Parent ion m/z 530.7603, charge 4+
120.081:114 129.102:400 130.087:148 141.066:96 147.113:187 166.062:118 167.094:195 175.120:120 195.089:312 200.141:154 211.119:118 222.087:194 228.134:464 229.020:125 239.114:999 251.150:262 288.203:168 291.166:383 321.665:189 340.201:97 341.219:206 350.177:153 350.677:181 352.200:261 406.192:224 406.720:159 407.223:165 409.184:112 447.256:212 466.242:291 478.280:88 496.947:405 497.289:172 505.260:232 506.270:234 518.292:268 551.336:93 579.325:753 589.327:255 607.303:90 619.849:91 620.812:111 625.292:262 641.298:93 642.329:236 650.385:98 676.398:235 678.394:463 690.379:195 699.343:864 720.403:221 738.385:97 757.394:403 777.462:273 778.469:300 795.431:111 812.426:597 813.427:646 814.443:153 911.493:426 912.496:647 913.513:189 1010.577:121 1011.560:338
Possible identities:
1) LHTTGDLTM(+15.99)DTDLTAAN(+0.98)GKK (leaning, 75%)
Precursor neutral mass: 2119.012 Da
Fragment annotation: y1-H2O (129.102), y1-NH3 (130.087), y1 (147.113), b2 (251.150), b3 (352.200), y4 (447.256), y5 (518.292), y6 (589.327), b6 (625.292), y12++ (641.298), y7 (690.379), b7 (738.385)

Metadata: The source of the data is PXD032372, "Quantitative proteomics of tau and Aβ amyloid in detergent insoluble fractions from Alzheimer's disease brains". The material is from Homo sapiens. Sample details: material: frontal cortex; clinical group: Alzheimer's disease. Proteins were subjected to digestion with trypsin. Precursors were fragmented using HCD; instrument: Orbitrap Eclipse.